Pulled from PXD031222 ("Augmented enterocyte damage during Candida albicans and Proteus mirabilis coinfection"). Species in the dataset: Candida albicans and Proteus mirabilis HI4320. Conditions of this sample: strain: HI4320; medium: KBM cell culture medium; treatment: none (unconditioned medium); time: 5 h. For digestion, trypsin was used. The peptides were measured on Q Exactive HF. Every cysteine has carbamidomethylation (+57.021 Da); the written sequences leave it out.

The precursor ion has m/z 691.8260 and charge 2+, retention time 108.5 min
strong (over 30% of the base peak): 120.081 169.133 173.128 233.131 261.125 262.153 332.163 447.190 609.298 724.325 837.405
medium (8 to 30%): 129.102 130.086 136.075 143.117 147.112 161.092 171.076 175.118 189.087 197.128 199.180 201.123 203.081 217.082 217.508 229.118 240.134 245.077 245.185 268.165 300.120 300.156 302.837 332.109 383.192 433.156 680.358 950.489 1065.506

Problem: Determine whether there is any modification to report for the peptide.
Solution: No reportable modification.

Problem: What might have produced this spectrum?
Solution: TSEDLLDFAESR
Probability: 99%
Close rivals: none

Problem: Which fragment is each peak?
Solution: imm(F) 120.08, a2 161.09, b2-H2O 171.08, y1 175.12, b2 189.09, y2 262.15, b3-H2O 300.12, internal SED 332.11, b4 433.16, y5 609.30, y6 724.33, y7 837.41, y8 950.49, y9 1065.51

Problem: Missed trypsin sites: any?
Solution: No, none.